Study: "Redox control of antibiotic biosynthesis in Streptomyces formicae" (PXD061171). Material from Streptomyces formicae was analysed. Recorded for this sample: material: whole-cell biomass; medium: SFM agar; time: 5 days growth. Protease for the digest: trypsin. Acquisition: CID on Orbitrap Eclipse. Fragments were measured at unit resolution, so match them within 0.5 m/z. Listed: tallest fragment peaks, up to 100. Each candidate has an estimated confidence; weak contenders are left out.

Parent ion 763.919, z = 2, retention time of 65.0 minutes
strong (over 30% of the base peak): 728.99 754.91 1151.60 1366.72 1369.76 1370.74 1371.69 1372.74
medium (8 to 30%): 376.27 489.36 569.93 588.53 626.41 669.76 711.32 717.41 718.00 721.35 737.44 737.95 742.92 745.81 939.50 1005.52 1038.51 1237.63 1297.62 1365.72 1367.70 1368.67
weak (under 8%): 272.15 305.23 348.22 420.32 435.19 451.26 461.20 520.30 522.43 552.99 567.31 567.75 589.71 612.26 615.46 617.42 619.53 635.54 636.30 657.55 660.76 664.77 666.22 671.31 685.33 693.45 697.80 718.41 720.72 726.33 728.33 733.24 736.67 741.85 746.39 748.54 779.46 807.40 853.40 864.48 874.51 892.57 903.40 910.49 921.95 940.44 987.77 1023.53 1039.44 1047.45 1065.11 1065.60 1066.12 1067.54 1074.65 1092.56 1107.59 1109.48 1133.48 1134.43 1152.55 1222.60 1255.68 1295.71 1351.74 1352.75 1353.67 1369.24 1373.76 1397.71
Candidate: (tmtpro)-AIVC(cam)GSISYPR [0.99]
Monoisotopic mass: 1525.8247 Da
Backbone bonds with an ion: 9 of 10
Species: Streptomyces formicae
Order taken from the database: G5-S6
Peak assignments: 272.15 y2; 348.22 a1; 376.27 b1; 435.19 y3; 489.36 b2; 522.43 y4; 588.53 b3; 589.71 b3 isotope; 617.42 y5-H2O; 748.54 b4; 754.91 precursor-H2O(2+); 779.46 y7; 864.48 a6; 874.51 b6-H2O; 892.57 b6; 939.50 y8; 940.44 y8 isotope; 1005.52 b7; 1038.51 y9; 1039.44 y9 isotope; 1074.65 b8-H2O; 1092.56 b8; 1151.60 y10; 1152.55 y10 isotope; 1237.63 b9-H2O; 1255.68 b9; 1352.75 b10; 1353.67 b10 isotope